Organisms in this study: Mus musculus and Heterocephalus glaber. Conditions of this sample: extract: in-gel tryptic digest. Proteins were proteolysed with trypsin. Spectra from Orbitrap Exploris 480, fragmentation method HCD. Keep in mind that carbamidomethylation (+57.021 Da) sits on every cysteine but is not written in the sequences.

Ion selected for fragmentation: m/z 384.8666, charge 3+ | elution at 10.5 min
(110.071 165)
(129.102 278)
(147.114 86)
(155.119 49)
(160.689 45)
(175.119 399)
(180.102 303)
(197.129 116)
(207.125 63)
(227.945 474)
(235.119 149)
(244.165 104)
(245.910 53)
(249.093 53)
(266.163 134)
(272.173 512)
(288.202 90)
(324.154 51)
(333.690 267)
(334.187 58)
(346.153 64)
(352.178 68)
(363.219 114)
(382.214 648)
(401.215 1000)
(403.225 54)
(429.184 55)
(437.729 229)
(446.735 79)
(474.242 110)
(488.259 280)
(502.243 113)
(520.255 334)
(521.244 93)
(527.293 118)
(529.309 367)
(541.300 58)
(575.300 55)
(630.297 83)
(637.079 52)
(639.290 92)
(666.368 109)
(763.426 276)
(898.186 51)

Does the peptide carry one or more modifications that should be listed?
Yes: oxidation on M2.

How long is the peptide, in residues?
9 residues.

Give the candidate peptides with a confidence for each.
LM(ox)EPHKPER
Chance of being right: 0.99
Competing matches: none

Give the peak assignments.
{"y(1)": 175.119, "y(3)": 401.215, "y(4)": 529.309, "y(5)": 666.368, "y(5)(2+)": 333.690, "y(6)": 763.426, "y(6)(2+)": 382.214, "y(7)(2+)": 446.735, "y(8)(2+)": 520.255, "y(7)-H2O(2+)": 437.729, "b(2)-CH4SO": 197.129, "int(PH-CO)": 207.125, "int(PH)": 235.119, "int(HK)": 266.163, "immonium H": 110.071}

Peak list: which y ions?
y1, y3, y4, y5, y6, y7 and y8.

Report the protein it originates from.
Protein phosphatase 1F (Ppm1f, Q8CGA0, Mus musculus), residues 285 to 293.